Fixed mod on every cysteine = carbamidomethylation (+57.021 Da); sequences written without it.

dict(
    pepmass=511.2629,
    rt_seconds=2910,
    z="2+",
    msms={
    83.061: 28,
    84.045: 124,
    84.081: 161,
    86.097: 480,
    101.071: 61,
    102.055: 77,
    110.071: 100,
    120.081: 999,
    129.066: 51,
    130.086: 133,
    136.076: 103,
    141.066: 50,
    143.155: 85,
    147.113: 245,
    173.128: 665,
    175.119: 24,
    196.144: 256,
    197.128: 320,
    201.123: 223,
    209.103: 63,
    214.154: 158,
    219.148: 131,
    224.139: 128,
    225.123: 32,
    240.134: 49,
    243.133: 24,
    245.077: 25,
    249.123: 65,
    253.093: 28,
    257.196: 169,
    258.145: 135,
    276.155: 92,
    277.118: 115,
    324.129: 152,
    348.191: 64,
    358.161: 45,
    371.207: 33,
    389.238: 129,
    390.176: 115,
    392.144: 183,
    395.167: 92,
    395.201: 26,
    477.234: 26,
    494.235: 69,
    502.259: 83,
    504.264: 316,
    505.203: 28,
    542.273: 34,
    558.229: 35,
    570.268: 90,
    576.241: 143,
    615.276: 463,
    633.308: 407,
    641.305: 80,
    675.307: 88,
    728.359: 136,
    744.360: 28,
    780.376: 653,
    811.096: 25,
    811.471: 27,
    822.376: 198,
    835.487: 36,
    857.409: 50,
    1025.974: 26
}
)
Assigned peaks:
84.045 Imm-E-H2O
84.081 Imm-K-NH3
86.097 Imm-L/I
101.071 a1
102.055 Imm-E
120.081 Imm-F
130.086 y1-NH3
147.113 y1
214.154 a2
224.139 b2-H2O
225.123 b2-NH3
243.133 internal LE
245.077 internal ED
249.123 internal FE-CO
258.145 y2-H2O
276.155 y2
277.118 internal FE
358.161 internal EDL
371.207 b3-H2O
389.238 y3
392.144 internal FED
502.259 parent-H2O²⁺
504.264 y4
615.276 b5-H2O
633.308 y5
728.359 b6-H2O
780.376 y6
857.409 b7-H2O
Assignment: QLFEDLEK
Certainty: very high, 99%
Mods: none
Chemical formula: C46H72N10O16
Calculated mass: 1020.5128 Da
Cleavages seen: 6 of 7
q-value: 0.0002
Protein match: Ndr family, putative (A0A3Q0KBB7)
Protein's organism: Schistosoma mansoni
Order taken from the database: Q1-L2

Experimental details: Taxonomy: Schistosoma mansoni. The sample: material: esophageal fragment of adult worm; time: adult, 45 days after mouse infection. The protease here was trypsin. MS used: Q Exactive HF.